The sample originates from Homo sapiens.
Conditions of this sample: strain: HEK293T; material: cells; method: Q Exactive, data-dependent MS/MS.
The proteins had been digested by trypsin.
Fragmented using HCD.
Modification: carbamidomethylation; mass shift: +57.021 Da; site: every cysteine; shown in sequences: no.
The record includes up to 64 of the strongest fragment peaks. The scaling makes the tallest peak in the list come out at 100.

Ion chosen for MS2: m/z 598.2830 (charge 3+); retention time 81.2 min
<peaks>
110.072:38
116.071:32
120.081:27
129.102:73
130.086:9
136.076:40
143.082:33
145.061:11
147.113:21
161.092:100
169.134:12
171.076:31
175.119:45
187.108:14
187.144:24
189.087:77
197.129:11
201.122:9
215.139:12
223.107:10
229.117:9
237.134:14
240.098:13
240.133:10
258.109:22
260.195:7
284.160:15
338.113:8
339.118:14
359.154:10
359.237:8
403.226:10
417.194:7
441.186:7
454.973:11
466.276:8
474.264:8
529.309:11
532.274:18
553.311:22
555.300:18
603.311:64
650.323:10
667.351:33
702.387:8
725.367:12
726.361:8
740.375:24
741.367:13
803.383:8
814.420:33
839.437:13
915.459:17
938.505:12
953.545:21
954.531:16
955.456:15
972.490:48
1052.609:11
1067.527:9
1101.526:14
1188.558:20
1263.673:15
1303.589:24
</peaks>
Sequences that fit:
1. TSSTLDSEGTFNSYRK, high, 99%
Formula: C75H117N21O30
Theoretical neutral mass: 1791.8275 Da
Intensity explained: 54%
Backbone bonds with an ion: 11 of 15
Protein's organism: Homo sapiens
Neutral mass: 1791.827 Da
Residues whose order the peaks leave open: T1-S2, S3-L5, Y14-R15
Identified fragments: 120.081 is imm(F) | 129.102 is y1-H2O | 130.086 is y1-NH3 | 136.076 is imm(Y) | 147.113 is y1 | 161.092 is a2 | 171.076 is b2-H2O | 187.144 is internal TL-CO | 189.087 is b2 | 197.129 is internal TL-H2O | 201.122 is internal LD-CO | 215.139 is internal TL | 229.117 is internal LD | 258.109 is b3-H2O | 359.154 is b4-H2O | 466.276 is y3 | 553.311 is y4 | 650.323 is y5-NH3 | 667.351 is y5 | 814.420 is y6 | 915.459 is y7 | 955.456 is y8-NH3 | 972.490 is y8 | 1101.526 is y9 | 1188.558 is y10 | 1303.589 is y11